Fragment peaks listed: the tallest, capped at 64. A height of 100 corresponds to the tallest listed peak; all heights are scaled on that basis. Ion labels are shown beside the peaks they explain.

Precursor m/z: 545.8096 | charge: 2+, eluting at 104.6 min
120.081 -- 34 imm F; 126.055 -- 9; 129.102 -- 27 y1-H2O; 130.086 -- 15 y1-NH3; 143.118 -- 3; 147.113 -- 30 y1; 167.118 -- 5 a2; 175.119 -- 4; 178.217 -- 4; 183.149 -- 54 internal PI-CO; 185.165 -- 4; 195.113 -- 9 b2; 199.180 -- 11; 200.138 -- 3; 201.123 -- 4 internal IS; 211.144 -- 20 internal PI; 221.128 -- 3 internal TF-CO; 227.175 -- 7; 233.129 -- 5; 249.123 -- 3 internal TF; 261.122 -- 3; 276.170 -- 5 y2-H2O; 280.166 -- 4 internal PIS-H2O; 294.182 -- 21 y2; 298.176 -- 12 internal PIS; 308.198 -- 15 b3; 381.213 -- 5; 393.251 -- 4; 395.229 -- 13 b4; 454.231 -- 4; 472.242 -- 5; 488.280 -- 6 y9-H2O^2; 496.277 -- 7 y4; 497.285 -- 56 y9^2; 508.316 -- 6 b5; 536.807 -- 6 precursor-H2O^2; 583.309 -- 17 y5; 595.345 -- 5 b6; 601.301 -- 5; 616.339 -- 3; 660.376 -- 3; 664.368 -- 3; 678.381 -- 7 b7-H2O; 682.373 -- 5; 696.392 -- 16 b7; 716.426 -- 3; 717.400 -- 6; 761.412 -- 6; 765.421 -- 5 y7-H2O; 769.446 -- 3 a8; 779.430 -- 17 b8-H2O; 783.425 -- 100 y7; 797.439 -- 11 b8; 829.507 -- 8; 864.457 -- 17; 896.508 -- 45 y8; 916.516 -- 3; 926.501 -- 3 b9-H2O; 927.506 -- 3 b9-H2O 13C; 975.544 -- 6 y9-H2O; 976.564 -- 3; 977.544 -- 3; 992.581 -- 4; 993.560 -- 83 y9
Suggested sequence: PPISLSTTFK
Est. probability: 0.99
Monoisotopic mass: 1089.6070 Da; Matched intensity: 83%; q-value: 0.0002; Source protein: Cystathionine gamma-lyase (CTH, P32929); Residues: 39-48; Precursor neutral mass: 1089.605 Da; Peptide ends: one end was not made by the enzyme; Residues whose order the peaks leave open: none

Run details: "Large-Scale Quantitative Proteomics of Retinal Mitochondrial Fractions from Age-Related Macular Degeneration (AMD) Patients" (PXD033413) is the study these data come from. The sample is from Homo sapiens. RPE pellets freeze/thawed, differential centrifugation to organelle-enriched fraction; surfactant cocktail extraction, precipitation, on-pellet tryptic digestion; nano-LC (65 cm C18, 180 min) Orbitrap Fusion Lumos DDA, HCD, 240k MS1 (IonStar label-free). Recorded for this sample: material: retinal pigment epithelium, organelle-enriched fraction; clinical group: no AMD (Minnesota Grading System stage 1). The enzyme used for digestion was trypsin. Tandem mass spectra were obtained on Orbitrap Fusion Lumos.